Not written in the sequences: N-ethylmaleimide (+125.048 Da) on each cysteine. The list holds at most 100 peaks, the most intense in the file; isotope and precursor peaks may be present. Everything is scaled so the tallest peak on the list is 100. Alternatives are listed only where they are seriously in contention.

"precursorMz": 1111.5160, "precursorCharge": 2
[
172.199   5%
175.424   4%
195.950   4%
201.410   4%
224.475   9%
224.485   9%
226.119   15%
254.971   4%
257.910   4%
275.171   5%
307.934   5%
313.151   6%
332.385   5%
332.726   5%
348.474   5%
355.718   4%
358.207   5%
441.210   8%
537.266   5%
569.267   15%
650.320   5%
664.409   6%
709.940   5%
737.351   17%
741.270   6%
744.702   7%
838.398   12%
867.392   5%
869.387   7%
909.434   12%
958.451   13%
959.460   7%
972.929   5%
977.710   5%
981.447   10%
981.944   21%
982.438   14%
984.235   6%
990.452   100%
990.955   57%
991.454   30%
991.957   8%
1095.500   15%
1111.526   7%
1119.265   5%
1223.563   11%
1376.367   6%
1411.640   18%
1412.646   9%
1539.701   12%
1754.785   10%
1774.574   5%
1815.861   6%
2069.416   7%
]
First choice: ELPQSQQSTQGEATSDIM(+15.99)QK
ID confidence: 99%
Error: +0.3 ppm
Bond coverage: 11 of 19
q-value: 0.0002
Source protein: Protein lava lamp (lva, Q8MSS1)
Position in protein: 2493-2512
Organism: Drosophila melanogaster
Measured neutral mass: 2221.017 Da
Residues the ladder does not order: E1-L2, P3-Q4, S5-Q6, S8-T9, G11-E12, D16-M18, Q19-K20
Peak labels: internal-PQ 226.119 | y2 275.171 | internal-PQS 313.151 | y3-CH4SO 358.207 | internal-PQSQ 441.210 | b5-H2O 537.266 | internal-PQSQQ 569.267 | y5 650.320 | y6 737.351 | y7 838.398 | y16-NH3 2+ 869.387 | y8 909.434 | y18-CH4SO 2+ 958.451 | y18-NH3 2+ 981.944 | y18-NH3 2+ isotope 982.438 | y18 2+ 990.452 | y18 2+ isotope 990.955 | y18 2+ 2nd isotope 991.454 | y18 2+ 3rd isotope 991.957 | y10 1095.500 | y11 1223.563 | y13 1411.640 | y13 isotope 1412.646 | y14 1539.701 | y16 1754.785

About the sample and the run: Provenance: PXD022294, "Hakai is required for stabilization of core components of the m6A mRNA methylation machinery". Material from Drosophila melanogaster was analysed. Experimental condition: strain: S2R+; material: cells; genotype: control knockdown (lacZ dsRNA). The proteins were cleaved with trypsin. The instrument was Q Exactive Plus, and the fragmentation method was HCD.